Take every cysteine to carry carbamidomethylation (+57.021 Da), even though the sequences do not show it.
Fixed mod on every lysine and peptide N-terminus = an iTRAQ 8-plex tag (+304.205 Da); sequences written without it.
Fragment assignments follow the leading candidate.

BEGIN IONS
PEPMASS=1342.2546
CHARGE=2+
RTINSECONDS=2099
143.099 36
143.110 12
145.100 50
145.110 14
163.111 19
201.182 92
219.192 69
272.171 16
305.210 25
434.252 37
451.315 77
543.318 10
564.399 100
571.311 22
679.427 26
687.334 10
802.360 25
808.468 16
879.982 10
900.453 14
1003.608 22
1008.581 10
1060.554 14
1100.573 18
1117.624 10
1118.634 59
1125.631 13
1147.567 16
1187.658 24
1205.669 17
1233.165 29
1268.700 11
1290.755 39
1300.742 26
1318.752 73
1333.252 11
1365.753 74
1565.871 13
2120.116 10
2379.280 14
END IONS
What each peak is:
tag ion	305.210
b1	434.252
y1	451.315
a2	543.318
y2	564.399
b2	571.311
y3	679.427
int PPYTVE	687.334
y4	808.468
b10-H2O++	879.982
b3	1003.608
y6	1008.581
b13++	1060.554
b4	1118.634
y14++	1125.631
b5-H2O	1187.658
b5	1205.669
y8	1268.700
a6	1290.755
b6-H2O	1300.742
b6	1318.752
precursor-H2O++	1333.252
y9	1365.753
y11	1565.871
b13	2120.116
Possible sequences:
1) EHKDSLPPYTVEDLK (confident)
Chemical formula: C100[13C]21H195N28[15N]3O36 | Theoretical neutral mass: 2682.4997 Da | Mass error: -1.9 ppm | Bond coverage: 12 of 14 | Measured neutral mass: 2682.495 Da | Stretches of unproven order: P8-Y9, T10-V11

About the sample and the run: Taxon: Penaeus vannamei. Experimental condition: material: hepatopancreas; treatment: white spot syndrome virus infection; time: 12 h post infection. Proteins were subjected to digestion with trypsin. Instrument = Q Exactive HF.